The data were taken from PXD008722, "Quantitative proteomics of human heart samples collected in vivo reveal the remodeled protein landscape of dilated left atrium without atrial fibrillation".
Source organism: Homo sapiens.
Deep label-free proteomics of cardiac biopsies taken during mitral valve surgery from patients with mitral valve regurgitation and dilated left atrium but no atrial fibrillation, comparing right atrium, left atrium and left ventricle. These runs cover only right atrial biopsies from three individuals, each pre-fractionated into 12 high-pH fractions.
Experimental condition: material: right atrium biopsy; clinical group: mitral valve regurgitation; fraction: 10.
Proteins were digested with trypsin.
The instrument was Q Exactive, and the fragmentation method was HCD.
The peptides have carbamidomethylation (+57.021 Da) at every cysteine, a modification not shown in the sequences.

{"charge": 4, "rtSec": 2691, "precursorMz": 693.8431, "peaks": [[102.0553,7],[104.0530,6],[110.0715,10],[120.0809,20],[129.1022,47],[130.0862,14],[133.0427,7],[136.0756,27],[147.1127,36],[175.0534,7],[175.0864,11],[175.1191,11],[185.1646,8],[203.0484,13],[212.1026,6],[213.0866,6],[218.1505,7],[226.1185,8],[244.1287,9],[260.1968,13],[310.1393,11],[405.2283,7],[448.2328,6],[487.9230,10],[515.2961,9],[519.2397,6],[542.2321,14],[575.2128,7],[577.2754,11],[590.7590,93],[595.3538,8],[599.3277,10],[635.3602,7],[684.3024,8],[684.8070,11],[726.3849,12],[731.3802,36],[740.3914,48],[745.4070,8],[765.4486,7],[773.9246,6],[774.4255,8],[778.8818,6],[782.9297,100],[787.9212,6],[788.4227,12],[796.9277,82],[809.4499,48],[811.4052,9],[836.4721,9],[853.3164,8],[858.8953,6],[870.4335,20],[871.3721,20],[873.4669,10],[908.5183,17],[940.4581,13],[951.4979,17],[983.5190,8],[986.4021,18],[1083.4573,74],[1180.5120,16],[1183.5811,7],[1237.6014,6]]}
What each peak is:
y1+: 175.1191
y3+: 448.2328
y4+: 577.2754
y6+: 871.3721
y7+: 986.4021
y8+: 1083.4573
y8++: 542.2321
y9+: 1180.5120
y9++: 590.7590
b5+: 635.3602
b13++: 740.3914
b14++: 796.9277
b17++: 951.4979
b7-H2O+: 788.4227
b13-H2O++: 731.3802
b14-H2O++: 787.9212
PD internal: 213.0866
PPD internal: 310.1393
immonium E: 102.0553
immonium M: 104.0530
immonium H: 110.0715
immonium C(cam): 133.0427
immonium Y: 136.0756
ID: HLRLDGNRISETSLPPDMYECLR
Estimated confidence: probable
Runners-up: none
Intensity explained: 48%; Bond coverage: 9 of 22; Protein match: Lumican (LUM, P51884); Species: Homo sapiens; Stretches of unproven order: H1-D5, G6-S13, M18-Y19, C21-L22